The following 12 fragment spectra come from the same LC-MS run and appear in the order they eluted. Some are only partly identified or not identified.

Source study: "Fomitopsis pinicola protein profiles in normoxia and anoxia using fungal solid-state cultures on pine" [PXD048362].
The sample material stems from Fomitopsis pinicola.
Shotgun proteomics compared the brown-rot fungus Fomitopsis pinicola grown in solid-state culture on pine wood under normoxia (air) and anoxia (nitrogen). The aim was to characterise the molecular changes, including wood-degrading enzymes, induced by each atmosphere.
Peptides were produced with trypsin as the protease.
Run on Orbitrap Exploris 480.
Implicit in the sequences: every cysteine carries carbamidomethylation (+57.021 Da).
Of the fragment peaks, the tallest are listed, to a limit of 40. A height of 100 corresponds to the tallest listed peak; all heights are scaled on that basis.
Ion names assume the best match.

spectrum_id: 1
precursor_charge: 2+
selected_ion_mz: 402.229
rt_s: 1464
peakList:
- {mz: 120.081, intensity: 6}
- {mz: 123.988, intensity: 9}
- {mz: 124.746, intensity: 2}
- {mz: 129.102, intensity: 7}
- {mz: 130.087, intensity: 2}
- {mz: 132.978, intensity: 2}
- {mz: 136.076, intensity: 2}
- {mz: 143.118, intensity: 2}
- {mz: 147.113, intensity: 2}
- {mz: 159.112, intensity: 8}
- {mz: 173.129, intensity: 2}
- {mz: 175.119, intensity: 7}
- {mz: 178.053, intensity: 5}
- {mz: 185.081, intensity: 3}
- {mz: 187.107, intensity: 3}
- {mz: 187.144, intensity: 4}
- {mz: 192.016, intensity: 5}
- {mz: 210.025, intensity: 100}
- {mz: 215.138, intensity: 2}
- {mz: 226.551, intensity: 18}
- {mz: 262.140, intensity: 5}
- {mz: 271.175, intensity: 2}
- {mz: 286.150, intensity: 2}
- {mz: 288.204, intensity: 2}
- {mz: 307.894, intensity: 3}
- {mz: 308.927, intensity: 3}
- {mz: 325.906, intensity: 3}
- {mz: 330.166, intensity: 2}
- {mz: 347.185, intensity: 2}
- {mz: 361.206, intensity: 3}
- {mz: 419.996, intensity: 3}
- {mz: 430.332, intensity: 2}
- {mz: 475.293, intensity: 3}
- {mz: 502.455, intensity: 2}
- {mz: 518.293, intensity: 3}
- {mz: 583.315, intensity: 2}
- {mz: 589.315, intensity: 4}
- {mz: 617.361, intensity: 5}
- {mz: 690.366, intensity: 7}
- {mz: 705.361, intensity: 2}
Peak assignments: 147.113 [y1]; 262.140 [y2]; 361.206 [y3]; 589.315 [y5]; 690.366 [y6]; 215.138 [b2]; 330.166 [b3]; 129.102 [y1-H2O]; 130.087 [y1-NH3]; 187.144 [a2]
Plausible peptides:
1) ITDLVDK	good, 90%
Mods: none

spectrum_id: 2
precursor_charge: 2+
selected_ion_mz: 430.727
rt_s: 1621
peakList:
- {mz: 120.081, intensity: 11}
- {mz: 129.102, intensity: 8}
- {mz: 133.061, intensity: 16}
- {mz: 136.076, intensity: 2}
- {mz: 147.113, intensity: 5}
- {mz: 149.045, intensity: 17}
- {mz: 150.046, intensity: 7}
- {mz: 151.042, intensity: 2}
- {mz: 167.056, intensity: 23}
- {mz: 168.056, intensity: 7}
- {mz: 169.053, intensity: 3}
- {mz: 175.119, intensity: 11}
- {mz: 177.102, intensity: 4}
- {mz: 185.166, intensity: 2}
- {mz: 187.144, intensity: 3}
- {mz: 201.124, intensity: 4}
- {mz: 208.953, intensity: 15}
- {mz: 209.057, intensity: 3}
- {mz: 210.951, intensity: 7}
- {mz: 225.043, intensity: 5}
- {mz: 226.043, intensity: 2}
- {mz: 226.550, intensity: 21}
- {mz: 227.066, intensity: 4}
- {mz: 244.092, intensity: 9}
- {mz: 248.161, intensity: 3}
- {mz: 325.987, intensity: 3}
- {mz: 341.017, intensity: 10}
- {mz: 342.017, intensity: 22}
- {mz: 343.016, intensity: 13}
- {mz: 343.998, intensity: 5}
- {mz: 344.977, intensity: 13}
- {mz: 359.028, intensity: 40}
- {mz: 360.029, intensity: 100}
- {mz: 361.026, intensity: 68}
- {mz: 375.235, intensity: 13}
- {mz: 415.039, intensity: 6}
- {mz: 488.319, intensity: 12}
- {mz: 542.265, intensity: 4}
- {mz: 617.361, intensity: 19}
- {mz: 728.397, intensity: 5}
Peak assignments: 175.119 [y1]; 375.235 [y3]; 488.319 [y4]; 617.361 [y5]; 244.092 [b2]; 728.397 [y6-NH3]; 227.066 [b2-NH3]
Plausible peptides:
1) DQEISIR	good, 90%
Mods: none

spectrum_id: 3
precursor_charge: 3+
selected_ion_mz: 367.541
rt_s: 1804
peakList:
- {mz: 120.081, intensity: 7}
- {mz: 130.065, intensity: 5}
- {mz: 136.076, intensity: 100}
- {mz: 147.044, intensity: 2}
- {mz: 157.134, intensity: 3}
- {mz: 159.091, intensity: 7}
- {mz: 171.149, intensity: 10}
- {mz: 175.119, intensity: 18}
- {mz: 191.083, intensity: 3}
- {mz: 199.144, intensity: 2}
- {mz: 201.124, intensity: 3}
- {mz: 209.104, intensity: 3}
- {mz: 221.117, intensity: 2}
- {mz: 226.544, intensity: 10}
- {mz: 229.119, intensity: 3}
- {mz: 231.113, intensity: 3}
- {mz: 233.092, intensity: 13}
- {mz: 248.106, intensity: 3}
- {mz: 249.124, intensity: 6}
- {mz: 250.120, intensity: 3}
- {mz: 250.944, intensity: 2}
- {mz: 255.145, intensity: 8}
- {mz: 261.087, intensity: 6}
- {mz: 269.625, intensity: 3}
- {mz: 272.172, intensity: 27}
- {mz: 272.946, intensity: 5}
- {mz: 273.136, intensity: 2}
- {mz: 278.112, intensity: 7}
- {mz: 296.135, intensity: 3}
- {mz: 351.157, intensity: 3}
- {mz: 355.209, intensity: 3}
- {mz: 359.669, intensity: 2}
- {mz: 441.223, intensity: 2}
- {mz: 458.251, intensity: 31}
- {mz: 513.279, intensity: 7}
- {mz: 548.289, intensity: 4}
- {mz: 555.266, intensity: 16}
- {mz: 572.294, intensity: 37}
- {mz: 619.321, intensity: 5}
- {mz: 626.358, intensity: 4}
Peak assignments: 355.209 [y3]; 513.279 [y5]; 626.358 [y6]; 199.144 [b2]; 201.124 [y2-NH3]; 171.149 [a2]; 120.081 [imm F]
Plausible peptides:
1) VVEFLSAHAK	good, 90%
Mods: none

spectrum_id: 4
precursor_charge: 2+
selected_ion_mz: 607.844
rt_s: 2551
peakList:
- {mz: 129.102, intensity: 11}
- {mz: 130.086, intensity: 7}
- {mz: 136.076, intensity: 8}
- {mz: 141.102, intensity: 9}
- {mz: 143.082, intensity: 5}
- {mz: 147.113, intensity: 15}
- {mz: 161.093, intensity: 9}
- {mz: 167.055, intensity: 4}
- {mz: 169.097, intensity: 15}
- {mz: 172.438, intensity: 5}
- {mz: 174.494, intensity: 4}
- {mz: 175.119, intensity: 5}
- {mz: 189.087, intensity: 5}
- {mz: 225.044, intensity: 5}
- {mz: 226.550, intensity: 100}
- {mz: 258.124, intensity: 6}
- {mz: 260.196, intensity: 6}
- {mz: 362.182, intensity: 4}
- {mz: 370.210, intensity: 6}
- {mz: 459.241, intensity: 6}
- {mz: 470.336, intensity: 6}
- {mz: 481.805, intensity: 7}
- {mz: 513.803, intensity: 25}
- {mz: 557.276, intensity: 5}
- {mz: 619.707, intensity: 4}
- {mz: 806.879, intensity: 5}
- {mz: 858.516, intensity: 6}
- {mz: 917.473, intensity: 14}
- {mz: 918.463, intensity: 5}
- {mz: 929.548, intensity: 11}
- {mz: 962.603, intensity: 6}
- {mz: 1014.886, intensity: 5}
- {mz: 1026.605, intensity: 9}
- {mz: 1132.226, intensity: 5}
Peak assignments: 147.113 [y1]; 260.196 [y2]; 470.336 [y4]; 858.516 [y7]; 929.548 [y8]; 1026.605 [y9]; 513.803 [y9++]; 189.087 [b2]; 129.102 [y1-H2O]; 130.086 [y1-NH3]; 962.603 [y9-CH4SO]; 481.805 [y9-CH4SO++]; 161.093 [a2]; 557.276 [PALM[Oxidation]Q internal]
Plausible peptides:
1) STPALM[Oxidation]QPIIK	firm, 99%
Mods: oxidation on M6

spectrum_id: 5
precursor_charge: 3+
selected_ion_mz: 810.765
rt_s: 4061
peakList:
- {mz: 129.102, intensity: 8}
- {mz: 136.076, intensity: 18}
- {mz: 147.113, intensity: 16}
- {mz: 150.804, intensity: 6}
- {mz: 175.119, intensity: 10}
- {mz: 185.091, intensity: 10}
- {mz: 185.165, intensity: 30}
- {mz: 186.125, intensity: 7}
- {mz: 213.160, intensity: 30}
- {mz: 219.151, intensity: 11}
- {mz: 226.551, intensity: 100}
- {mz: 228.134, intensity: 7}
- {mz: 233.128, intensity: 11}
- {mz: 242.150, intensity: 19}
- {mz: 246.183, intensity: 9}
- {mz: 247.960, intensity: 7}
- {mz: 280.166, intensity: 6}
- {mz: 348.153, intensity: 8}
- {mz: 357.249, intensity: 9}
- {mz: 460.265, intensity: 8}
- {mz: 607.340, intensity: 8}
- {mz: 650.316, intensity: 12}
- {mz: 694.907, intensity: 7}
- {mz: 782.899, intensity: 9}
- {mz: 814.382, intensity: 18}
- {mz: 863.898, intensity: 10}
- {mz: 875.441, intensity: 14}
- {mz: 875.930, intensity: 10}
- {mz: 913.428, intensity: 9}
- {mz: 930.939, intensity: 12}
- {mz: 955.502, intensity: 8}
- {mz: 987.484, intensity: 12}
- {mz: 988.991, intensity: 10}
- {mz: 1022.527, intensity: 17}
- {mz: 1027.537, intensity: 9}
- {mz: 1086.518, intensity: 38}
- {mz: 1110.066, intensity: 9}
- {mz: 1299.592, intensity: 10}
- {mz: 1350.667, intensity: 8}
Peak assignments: 147.113 [y1]; 246.183 [y2]; 607.340 [y5]; 1027.537 [y9]; 782.899 [y15++]; 875.441 [y17++]; 988.991 [y19++]; 213.160 [b2]; 129.102 [y1-H2O]; 930.939 [y18-NH3++]; 185.165 [a2]; 136.076 [imm Y]
Plausible peptides:
1) VLLQVQGQGHGGTQYTGVFDVVK	good, 90%
Mods: none

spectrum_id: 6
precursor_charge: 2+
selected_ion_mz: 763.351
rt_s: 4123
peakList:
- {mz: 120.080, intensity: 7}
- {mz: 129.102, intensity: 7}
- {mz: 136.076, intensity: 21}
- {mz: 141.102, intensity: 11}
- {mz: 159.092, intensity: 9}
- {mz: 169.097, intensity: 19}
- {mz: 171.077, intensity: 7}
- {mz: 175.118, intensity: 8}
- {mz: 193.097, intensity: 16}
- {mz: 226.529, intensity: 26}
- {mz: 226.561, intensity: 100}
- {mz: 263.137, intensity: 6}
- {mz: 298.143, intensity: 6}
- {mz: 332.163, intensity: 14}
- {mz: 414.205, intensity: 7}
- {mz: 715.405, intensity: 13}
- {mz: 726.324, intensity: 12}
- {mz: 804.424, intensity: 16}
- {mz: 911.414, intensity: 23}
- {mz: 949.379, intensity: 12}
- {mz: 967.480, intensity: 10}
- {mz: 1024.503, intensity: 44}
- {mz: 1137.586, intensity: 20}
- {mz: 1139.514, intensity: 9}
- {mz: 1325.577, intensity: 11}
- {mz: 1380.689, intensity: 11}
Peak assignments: 175.118 [y1]; 726.324 [y6]; 911.414 [y8]; 1024.503 [y9]; 1139.514 [y10]; 1325.577 [y12]; 298.143 [b3-H2O]; 120.080 [imm F]
Plausible peptides:
1) VTDADINAFMDASR	good, 90%
Mods: none
Apparently also in the isolation window: GYPAYVTSAGWLGYSDEKVAR [z=3] - 804.424 [y7]; 967.480 [y8]; 1137.586 [y10]; 1380.689 [y12]

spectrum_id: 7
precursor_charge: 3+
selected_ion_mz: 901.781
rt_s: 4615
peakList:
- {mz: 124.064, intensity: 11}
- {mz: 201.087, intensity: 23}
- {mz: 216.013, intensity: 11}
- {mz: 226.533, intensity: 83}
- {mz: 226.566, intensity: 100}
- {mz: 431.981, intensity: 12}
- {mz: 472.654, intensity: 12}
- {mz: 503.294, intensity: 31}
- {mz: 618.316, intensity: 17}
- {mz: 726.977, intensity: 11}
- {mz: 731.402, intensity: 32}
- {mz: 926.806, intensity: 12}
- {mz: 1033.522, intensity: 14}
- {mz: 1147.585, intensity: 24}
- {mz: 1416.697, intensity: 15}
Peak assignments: 503.294 [y5]; 618.316 [y6]; 731.402 [y7]; 1147.585 [y11]; 201.087 [b2]
Plausible peptides:
1) EALNTSARDPTTGEIDMGLLDTGIGR	tentative, 45%
2) EAINTSARDPTTGEIDMGLLDTGIGR	speculative, 15%
3) none of these	tentative, 40%

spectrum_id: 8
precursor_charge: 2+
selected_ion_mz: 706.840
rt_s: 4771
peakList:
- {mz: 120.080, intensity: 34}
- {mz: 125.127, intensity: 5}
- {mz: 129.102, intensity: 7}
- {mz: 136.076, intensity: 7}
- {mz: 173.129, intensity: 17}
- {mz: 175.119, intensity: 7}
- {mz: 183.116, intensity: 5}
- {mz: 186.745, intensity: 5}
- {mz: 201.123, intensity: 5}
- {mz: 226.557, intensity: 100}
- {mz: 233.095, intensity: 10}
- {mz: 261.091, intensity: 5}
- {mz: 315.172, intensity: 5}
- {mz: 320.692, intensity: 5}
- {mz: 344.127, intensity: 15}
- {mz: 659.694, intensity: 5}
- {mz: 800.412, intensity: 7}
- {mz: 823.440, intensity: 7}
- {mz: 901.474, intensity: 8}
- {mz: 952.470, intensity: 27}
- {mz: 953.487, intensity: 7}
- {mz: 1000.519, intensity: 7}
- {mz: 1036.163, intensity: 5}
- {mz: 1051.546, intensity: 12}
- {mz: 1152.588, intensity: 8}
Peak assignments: 175.119 [y1]; 823.440 [y7]; 952.470 [y8]; 1051.546 [y9]; 1152.588 [y10]; 261.091 [b2]; 344.127 [b3-H2O]; 233.095 [a2]; 120.080 [imm F]
Plausible peptides:
1) EMTVEDITTAFR	good, 90%
Mods: none

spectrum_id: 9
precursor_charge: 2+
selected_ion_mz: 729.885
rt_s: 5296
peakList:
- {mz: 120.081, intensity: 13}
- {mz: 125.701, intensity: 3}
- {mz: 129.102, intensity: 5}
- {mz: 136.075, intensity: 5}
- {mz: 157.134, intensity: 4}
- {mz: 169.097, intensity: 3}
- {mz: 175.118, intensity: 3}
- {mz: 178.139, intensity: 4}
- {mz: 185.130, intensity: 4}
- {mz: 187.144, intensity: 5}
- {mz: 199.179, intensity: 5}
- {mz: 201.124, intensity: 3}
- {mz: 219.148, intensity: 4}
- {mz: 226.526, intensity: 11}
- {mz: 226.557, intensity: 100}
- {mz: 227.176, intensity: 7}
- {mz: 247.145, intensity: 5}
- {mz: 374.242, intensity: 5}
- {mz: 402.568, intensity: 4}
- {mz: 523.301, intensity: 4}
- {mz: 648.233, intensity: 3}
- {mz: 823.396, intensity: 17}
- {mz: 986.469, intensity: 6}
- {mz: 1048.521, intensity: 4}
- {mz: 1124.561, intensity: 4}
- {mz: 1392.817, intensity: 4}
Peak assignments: 175.118 [y1]; 823.396 [y7]; 986.469 [y8]; 227.176 [b2]; 374.242 [b3]; 199.179 [a2]; 120.081 [imm F]; 136.075 [imm Y]
Plausible peptides:
1) LLFVYPFTSESR	good, 90%
Mods: none

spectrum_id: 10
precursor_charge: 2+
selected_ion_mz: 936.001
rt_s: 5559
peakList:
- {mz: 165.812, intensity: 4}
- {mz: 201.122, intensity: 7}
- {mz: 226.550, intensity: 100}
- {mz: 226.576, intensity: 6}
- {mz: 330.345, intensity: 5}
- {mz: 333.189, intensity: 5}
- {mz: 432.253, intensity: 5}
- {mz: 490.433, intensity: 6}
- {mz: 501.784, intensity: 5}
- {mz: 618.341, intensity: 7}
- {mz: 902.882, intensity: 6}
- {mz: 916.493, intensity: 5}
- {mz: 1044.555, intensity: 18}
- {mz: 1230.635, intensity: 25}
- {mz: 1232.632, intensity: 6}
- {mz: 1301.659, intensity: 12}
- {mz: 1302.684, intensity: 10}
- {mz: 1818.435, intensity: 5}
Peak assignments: 333.189 [y3]; 432.253 [y4]; 618.341 [y5]; 916.493 [y8]; 1044.555 [y10]; 1230.635 [y11]; 1301.659 [y12]; 201.122 [b2]
Plausible peptides:
1) SLAANLAWGAQAVWVGTR	good, 90%
Mods: none

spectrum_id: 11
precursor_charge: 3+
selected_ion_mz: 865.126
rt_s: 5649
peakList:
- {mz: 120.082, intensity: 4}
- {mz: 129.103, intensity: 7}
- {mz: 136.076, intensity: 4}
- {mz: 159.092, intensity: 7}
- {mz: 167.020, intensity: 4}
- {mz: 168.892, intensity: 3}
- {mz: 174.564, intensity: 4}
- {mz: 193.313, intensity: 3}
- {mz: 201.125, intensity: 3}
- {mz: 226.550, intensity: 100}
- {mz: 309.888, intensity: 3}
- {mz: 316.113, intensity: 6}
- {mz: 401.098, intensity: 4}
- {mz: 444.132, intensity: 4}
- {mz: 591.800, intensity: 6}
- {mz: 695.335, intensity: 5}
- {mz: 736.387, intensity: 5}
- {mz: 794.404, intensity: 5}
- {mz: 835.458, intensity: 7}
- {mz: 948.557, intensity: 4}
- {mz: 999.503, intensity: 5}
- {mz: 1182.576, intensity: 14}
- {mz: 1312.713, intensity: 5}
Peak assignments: 695.335 [y6]; 794.404 [y7]; 1182.576 [y11]; 1312.713 [b13]; 129.103 [y1-H2O]; 120.082 [imm F]; 159.092 [imm W]
Plausible peptides:
1) LKAVAAWSGLSLDVPSGFVFGETNK	tentative, 60%
2) none of these	tentative, 40%

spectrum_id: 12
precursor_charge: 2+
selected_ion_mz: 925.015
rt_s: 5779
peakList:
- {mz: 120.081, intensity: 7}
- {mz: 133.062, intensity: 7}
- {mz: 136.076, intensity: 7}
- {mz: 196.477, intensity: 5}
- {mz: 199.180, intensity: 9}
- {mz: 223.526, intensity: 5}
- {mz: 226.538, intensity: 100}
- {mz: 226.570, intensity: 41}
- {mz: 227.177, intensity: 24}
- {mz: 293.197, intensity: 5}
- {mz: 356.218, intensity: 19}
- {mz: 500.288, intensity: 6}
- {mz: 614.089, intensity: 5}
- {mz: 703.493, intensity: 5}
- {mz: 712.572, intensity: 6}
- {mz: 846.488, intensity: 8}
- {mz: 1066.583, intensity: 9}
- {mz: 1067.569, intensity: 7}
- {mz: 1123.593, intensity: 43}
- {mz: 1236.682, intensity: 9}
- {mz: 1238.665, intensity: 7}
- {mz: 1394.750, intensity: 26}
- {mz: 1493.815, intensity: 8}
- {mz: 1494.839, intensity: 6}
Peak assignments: 846.488 [y7]; 1066.583 [y9]; 1123.593 [y10]; 1236.682 [y11]; 1394.750 [y13]; 1493.815 [y14]; 227.177 [b2]; 356.218 [b3]; 199.180 [a2]; 136.076 [imm Y]
Plausible peptides:
1) ILEVGTLGGYSTIWLAR	good, 90%
Mods: none